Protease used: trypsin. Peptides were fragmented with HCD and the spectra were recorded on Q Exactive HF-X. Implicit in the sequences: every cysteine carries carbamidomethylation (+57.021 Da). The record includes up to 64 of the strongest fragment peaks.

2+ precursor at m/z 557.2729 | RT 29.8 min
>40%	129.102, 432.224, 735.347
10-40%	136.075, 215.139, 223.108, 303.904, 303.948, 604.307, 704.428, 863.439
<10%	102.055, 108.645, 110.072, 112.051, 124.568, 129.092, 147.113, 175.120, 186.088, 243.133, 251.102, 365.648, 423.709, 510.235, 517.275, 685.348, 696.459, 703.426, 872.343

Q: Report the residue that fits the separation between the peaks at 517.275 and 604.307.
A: With a residue mass of 87.032, serine (S) matches the gap of 87.032.

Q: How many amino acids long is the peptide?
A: The peptide is 10 residues long.

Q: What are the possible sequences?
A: SYKMSTSGPR (very high, 99%)

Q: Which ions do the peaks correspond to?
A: {"y1": 175.120, "y5": 517.275, "y6": 604.307, "y7": 735.347, "y8": 863.439, "y8++": 432.224, "b2": 251.102, "b4": 510.235, "y8-NH3++": 423.709, "a2": 223.108, "imm(Y)": 136.075}